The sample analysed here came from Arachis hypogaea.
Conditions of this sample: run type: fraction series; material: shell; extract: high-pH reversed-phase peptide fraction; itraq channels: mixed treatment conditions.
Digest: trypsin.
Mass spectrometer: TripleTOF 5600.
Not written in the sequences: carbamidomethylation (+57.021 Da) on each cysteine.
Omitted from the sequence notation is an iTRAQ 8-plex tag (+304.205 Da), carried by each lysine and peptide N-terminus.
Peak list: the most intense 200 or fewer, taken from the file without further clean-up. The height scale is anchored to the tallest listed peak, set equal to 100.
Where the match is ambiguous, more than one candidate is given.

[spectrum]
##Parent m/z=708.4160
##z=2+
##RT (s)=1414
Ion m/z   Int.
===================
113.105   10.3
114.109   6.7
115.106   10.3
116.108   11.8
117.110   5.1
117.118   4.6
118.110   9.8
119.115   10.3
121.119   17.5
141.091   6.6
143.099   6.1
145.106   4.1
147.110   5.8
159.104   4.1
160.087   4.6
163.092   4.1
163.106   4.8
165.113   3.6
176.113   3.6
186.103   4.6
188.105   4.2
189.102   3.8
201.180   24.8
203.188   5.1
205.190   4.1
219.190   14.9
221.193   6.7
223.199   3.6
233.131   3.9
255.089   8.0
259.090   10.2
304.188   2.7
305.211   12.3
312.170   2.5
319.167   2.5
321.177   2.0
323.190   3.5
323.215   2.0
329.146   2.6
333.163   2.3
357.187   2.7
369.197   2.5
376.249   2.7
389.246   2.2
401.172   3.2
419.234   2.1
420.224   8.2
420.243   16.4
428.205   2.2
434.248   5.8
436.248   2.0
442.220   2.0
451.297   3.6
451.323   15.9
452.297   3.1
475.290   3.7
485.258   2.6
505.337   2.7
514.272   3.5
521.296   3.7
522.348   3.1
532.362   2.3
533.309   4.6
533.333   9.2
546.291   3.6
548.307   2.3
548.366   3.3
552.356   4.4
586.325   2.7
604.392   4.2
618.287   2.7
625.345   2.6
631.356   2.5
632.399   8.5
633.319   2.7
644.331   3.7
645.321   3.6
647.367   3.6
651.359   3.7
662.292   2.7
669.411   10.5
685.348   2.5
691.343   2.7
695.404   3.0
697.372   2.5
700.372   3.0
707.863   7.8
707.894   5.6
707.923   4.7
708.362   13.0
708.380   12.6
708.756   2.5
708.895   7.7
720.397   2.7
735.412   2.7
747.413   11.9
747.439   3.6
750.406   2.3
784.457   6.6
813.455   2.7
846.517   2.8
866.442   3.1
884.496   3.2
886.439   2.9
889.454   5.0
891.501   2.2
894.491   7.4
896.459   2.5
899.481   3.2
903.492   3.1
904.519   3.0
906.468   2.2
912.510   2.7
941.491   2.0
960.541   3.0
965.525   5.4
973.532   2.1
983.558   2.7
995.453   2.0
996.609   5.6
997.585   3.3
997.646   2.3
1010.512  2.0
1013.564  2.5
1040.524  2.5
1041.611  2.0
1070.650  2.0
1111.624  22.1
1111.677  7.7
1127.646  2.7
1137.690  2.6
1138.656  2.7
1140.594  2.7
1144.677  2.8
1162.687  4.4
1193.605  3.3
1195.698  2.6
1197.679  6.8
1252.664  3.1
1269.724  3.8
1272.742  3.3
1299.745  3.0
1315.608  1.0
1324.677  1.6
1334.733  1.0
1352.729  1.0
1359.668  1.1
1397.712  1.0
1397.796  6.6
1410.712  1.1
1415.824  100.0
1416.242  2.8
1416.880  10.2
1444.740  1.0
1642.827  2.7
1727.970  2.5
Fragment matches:
- 451.323: y1
- 522.348: y2
- 669.411: y3
- 784.457: y4
- 996.609: y6
- 420.243: b1
- 533.333: b2
- 632.399: b3
- 747.413: b4
- 894.491: b5
- 965.525: b6
- 505.337: a2
- 604.392: a3
- 113.105: reporter ion
- 114.109: reporter ion
- 115.106: reporter ion
- 116.108: reporter ion
- 117.110: reporter ion
- 117.118: reporter ion
- 118.110: reporter ion
- 119.115: reporter ion
- 121.119: reporter ion
Proposed peptide: DLVDFAK
Reliability: 99%
Calculated mass: 1414.8281 Da
Precursor mass error: -7.5 ppm
Intensity explained: 23%
Bonds covered: 6 of 6
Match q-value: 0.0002
Neutral mass: 1414.817 Da